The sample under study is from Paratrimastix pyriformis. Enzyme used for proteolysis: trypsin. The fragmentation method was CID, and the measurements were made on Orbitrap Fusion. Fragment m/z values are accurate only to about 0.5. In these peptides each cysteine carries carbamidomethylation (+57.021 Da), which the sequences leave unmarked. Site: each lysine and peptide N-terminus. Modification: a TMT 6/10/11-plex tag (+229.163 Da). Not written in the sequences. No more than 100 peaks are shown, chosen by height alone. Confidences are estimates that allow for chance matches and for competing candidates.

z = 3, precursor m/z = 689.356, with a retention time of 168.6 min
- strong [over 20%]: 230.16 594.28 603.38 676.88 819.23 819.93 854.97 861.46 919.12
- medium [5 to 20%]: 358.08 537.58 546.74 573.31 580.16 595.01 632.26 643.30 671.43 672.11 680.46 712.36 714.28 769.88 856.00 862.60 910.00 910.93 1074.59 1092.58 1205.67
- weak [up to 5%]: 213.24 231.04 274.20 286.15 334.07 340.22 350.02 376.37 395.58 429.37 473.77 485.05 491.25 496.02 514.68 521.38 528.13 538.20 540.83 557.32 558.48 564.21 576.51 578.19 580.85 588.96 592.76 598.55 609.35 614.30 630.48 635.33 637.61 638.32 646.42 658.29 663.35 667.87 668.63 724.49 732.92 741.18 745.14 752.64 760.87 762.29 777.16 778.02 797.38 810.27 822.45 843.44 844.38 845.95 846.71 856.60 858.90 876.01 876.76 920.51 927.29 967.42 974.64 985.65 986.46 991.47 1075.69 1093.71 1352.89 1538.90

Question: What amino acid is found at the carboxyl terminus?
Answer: Asparagine, N.

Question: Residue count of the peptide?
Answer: 17 amino acid residues.

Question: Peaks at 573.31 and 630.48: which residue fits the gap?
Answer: The distance between the peaks is 57.17, which fits the residue mass of glycine (G), 57.02.

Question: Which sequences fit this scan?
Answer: MLVGM[Oxidation]VDTIFADVAQPN
Confidence: 0.85
Not ruled out: M[Oxidation]LVGMVDTIFADVAQPN [0.10]
These differ only in where the modification sits.

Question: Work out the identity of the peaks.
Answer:
- y_2, 230.16
- y_3, 358.08
- y_6, 643.30
- y_7, 714.28
- y_8, 861.46
- y_9, 974.64
- b_3, 573.31
- b_4, 630.48
- b_7, 991.47
- b_8, 1092.58
- b_8²⁺, 546.74
- b_9, 1205.67
- b_9²⁺, 603.38
- b_10²⁺, 676.88
- b_11²⁺, 712.36
- b_12²⁺, 769.88
- b_13²⁺, 819.23
- b_14²⁺, 854.97
- b_15²⁺, 919.12
- y_3-H2O, 340.22
- y_8-H2O, 843.44
- b_8-H2O, 1074.59
- b_9-H2O²⁺, 594.28
- b_10-H2O²⁺, 667.87
- b_12-H2O²⁺, 760.87
- b_14-H2O²⁺, 845.95
- b_15-H2O²⁺, 910.00
- y_8 iso1, 862.60
- b_8-H2O iso1, 1075.69
- b_8 iso1, 1093.71

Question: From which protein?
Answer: rRNA 2'-O-methyltransferase fibrillarin (PAPYR_3237, A0ABQ8UQ75), residues 215 to 231.

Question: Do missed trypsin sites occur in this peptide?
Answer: No site was missed.